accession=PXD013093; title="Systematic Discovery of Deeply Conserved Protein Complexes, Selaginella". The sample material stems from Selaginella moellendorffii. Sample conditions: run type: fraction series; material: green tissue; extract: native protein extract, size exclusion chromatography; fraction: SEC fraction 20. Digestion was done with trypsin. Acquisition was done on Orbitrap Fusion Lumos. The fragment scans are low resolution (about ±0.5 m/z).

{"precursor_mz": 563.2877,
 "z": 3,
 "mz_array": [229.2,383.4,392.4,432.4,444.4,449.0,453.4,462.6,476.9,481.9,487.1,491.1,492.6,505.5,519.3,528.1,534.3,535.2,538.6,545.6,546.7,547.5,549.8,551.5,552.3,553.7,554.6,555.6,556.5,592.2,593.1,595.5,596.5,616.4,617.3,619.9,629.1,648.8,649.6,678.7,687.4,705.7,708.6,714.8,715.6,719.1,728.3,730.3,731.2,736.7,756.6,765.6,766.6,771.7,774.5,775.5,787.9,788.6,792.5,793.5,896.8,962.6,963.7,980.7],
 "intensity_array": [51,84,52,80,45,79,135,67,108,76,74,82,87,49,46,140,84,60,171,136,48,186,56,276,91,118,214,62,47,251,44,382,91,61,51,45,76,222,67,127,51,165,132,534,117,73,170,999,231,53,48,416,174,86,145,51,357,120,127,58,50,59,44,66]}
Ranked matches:
1) EMPYIASMGIYVVSK: high
Modified residues: none
Theoretical neutral mass: 1686.8361 Da
Error: +3.1 ppm
Matched intensity: 49%
Bonds covered: 10 of 14
Source protein: Glucose-1-phosphate adenylyltransferase (SELMODRAFT_115472, D8SER8)
Residues the ladder does not order: E1-M2, P3-I5, S14-K15
Assignments: y7 2+ (383.4), y4 (432.4), y8 2+ (449.0), b8-H2O 2+ (453.4), b9-H2O 2+ (481.9), b9 2+ (491.1), y9 2+ (492.6), y10 2+ (528.1), b10-H2O 2+ (538.6), b10 2+ (547.5), y5 (595.5), y5 M+1 (596.5), b5-H2O (616.4), b11 2+ (629.1), b12 2+ (678.7), b6-H2O (687.4), y13-H2O 2+ or b6 (705.7), y6 (708.6), y13 2+ (714.8), b13-H2O 2+ (719.1), b13 2+ (728.3), y7 (765.6), y7 M+1 (766.6), b7-H2O (774.5), b7-H2O M+1 (775.5), b7 (792.5), b7 M+1 (793.5), y8 (896.8), b9-H2O (962.6), b9-H2O M+1 (963.7), b9 (980.7)